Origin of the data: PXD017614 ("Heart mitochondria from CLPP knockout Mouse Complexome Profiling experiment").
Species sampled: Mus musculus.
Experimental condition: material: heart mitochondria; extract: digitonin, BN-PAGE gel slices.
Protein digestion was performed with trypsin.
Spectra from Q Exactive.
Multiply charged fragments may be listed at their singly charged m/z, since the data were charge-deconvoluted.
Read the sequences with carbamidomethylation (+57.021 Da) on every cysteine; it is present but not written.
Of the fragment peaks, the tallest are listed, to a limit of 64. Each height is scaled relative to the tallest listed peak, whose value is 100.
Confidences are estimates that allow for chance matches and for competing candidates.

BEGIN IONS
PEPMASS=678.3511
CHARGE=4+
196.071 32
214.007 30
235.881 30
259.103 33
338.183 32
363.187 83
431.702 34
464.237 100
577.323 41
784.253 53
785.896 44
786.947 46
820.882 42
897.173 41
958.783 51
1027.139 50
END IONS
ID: VIGM(ox)HYFSPVDKM(ox)QLLEIITTDK
How sure: 60%
Other candidates: another sequence or form (40%)
Peak labels: 363.187 [y3 +TDK], 464.237 [y4 +T], 577.323 [y5 +I]